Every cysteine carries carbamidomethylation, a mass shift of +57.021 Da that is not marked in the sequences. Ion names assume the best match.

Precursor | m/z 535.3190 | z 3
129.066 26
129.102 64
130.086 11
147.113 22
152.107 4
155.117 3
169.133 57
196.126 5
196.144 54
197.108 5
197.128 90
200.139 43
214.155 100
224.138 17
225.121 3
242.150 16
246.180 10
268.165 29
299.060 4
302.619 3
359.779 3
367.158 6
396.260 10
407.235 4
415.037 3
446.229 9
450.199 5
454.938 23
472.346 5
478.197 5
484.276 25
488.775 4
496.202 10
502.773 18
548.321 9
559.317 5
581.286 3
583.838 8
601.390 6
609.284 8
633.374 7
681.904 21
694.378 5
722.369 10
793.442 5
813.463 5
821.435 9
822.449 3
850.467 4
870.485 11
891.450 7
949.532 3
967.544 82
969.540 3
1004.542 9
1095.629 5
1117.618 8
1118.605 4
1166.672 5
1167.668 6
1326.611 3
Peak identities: y1-H2O = 129.102, y1-NH3 = 130.086, y1 = 147.113, a2 = 214.155, b2-H2O = 224.138, b2-NH3 = 225.121, b2 = 242.150, y2 = 246.180, int. PVA = 268.165, int. PGPD = 367.158, int. PVAK = 396.260, y7++ = 407.235, y13+++ = 454.938, y4 = 472.346, y9++ = 484.276, int. PGPDE = 496.202, y10++ = 548.321, y11++ = 583.838, y5 = 601.390, int. PGPDEI = 609.284, y12++ = 633.374, y13++ = 681.904, y7 = 813.463, y8 = 870.485, y9-H2O = 949.532, y9 = 967.544, y10 = 1095.629, y11 = 1166.672, y11 iso1 = 1167.668
Proposed peptide: QIPVAKPGPDEILVK (0.99)
Monoisotopic mass: 1602.9345 Da
Explained intensity: 56%
Backbone bonds with an ion: 11 of 14
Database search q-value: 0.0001
Measured neutral mass: 1602.935 Da
Order not fixed by the main ion series: Q1-I2, P9-D10

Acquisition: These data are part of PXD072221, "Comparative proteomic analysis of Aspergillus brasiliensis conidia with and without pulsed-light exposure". Organism(s): Aspergillus brasiliensis CBS 101740. Recorded for this sample: strain: CBS 101740; material: conidia; treatment: pulsed light; dose: 1.24 J/cm2. Digest: trypsin. The mass spectrometer was Q Exactive HF.